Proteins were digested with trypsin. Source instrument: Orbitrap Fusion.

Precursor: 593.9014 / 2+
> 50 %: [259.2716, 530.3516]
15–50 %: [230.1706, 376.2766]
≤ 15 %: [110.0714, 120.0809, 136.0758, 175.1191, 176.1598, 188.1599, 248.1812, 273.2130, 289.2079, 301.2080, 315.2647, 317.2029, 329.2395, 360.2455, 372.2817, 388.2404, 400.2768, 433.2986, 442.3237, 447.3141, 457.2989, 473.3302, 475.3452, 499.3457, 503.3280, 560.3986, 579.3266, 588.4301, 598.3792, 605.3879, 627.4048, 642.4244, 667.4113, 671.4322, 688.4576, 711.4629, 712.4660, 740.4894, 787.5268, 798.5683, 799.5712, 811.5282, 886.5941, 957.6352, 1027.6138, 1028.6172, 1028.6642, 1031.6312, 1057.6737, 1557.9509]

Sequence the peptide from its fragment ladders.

Given a precursor m/z of 593.9014 and a charge of 2+, the neutral mass equals 1185.788 Da.

y ladder, read from the C-terminal end, beginning with water plus a proton (19.018):
y1 376.2766: +357.2588 = K(+229.16)
y2 447.3141: +71.0375 = A
y3 560.3986: +113.0845 = L/I
y4 688.4576: +128.0590 = Q
y5 787.5268: +99.0692 = V
y6 886.5941: +99.0673 = V
Gap between the last y ion and the whole peptide (MH+): 300.20 = A with the terminal +229.16

With a proton (1.007) as the starting point, the b ladder from the N-terminus reads:
b1 301.2080: +300.2007 = A with the terminal +229.16
b2 400.2768: +99.0688 = V
b3 499.3457: +99.0689 = V
b4 627.4048: +128.0591 = Q
b5 740.4894: +113.0846 = L/I
b6 811.5282: +71.0388 = A
MH+ less water exceeds the last b ion by 357.26, corresponding to K(+229.16)

The match is (+229.16)-AVVQLAK(+229.16) (calculated mass 1185.785 Da). Caveat: nothing in these steps tells L from I.

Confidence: 99%
Assignments:
376.28	y1
447.31	y2
560.40	y3
688.46	y4
787.53	y5
886.59	y6
301.21	b1
400.28	b2
499.35	b3
627.40	b4
740.49	b5
811.53	b6
671.43	y4-NH3
273.21	a1
372.28	a2
230.17	whole tag